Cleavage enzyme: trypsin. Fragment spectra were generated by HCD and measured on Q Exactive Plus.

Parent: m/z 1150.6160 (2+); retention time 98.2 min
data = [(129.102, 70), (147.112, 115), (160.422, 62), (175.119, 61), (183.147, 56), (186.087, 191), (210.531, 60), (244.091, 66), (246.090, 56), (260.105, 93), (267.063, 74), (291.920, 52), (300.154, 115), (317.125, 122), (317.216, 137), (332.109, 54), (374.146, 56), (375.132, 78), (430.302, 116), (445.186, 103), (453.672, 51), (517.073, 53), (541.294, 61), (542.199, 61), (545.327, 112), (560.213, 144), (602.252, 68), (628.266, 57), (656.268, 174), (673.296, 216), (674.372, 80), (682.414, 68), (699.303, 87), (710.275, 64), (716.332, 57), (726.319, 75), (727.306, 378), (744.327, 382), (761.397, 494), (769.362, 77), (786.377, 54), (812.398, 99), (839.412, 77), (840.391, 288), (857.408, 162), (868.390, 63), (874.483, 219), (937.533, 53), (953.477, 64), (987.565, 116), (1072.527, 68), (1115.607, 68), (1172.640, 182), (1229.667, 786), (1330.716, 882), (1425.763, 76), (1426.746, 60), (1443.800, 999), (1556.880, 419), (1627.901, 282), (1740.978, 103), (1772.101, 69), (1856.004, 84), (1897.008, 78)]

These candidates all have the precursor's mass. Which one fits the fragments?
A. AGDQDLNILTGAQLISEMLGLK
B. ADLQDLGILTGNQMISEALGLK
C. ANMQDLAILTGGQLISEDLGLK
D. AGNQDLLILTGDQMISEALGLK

ANMQDLAILTGGQLISEDLGLK, labeled C. b and y ions that find a matching peak: 4 for A, 4 for B, 24 for C and 3 for D.

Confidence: firm
Assignments: 1443.80 -> y14; 1330.72 -> y13; 1229.67 -> y12; 761.40 -> y7; 1556.88 -> y15; 744.33 -> b7; 727.31 -> b7-NH3; 840.39 -> b8-NH3; 1627.90 -> y16; 874.48 -> y8; 673.30 -> b6; 186.09 -> b2; 1172.64 -> y11; 656.27 -> b6-NH3; 857.41 -> b8; 560.21 -> b5; 317.22 -> y3; 317.13 -> b3; 987.57 -> y9; 430.30 -> y4; 300.15 -> int(DLA); 147.11 -> y1; 545.33 -> y5; 1740.98 -> y17; 445.19 -> b4; 260.11 -> int(MQ); 1856.00 -> y18; 674.37 -> y6; 375.13 -> int(MQD); 839.41 -> b8-H2O; 1425.76 -> y14-H2O; 726.32 -> b7-H2O; 129.10 -> y1-H2O; 1115.61 -> y10; 244.09 -> int(QD); 953.48 -> b9-NH3; 542.20 -> b5-H2O; 1426.75 -> b14; 716.33 -> a7; 246.09 -> int(NM); 374.15 -> int(NMQ); 332.11 -> int(SED)